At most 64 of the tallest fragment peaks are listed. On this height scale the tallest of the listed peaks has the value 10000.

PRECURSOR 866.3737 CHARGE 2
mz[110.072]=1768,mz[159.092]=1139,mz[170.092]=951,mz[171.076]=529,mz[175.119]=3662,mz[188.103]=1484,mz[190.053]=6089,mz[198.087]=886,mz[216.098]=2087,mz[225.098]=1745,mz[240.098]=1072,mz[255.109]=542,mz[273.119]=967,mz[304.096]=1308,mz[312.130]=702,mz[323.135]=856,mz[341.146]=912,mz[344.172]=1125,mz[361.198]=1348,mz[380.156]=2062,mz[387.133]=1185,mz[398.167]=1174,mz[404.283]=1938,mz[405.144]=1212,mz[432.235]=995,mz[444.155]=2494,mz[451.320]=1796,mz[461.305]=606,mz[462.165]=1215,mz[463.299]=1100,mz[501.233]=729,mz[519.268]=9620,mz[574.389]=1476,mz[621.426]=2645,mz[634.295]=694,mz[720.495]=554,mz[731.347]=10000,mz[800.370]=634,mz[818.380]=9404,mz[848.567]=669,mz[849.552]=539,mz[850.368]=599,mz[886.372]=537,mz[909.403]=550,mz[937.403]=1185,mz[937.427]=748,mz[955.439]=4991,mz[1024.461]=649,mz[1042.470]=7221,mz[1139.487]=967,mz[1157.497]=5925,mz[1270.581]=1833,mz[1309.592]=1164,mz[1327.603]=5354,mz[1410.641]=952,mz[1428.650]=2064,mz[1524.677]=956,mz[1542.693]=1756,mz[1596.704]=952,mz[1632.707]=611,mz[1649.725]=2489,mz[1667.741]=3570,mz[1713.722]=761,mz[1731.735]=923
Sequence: (ac)-M(ox)NTGLDSHSPDSAWR
Confidence in the match: 99%
Mods: acetylation on the N-terminus and oxidation on M1
Elemental formula: C71H106N22O27S
Monoisotopic mass: 1730.7318 Da
Mass error: +0.6 ppm
Share of listed intensity explained: 80%
Cleavages seen: 14 of 14
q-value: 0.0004
Protein match: Sorbin and SH3 domain-containing protein 2 isoform X5 (SORBS2, A0A9F5IRK7)
Protein positions: 1-15
Taxon: Python bivittatus
Neutral mass: 1730.733 Da
Assigned peaks: immonium H (110.072) | immonium W (159.092) | y1 (175.119) | int(NT-CO) (188.103) | b1 (190.053) | int(NT-H2O) (198.087) | int(NT) (216.098) | int(SH) (225.098) | b2-CH4SO (240.098) | int(NTG-H2O) (255.109) | int(NTG) (273.119) | b2 (304.096) | int(SHS) (312.130) | b3-CH4SO (341.146) | y2-NH3 (344.172) | y2 (361.198) | b3-H2O (387.133) | b4-CH4SO (398.167) | b3 (405.144) | y3 (432.235) | b4-H2O (444.155) | b4 (462.165) | y4 (519.268) | y5 (634.295) | y6 (731.347) | y7-H2O (800.370) | y7 (818.380) | b8-CH4SO (850.368) | b9-CH4SO (937.403) | y8-H2O (937.427) | y8 (955.439) | y9-H2O (1024.461) | y9 (1042.470) | y10-H2O (1139.487) | y10 (1157.497) | y11 (1270.581) | y12-H2O (1309.592) | y12 (1327.603) | y13-H2O (1410.641) | y13 (1428.650) | y14-H2O (1524.677) | y14 (1542.693) | p (1731.735)

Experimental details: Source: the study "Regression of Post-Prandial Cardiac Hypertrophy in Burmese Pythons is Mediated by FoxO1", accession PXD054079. Species sampled: Python bivittatus. Experimental condition: material: heart ventricle tissue; mixed: pooled feeding timepoints (TMT multiplex). Proteins were proteolysed with trypsin. For these measurements the instrument was Q Exactive HF-X. Fragment peaks have been charge-reduced to 1+ wherever their charge could be determined.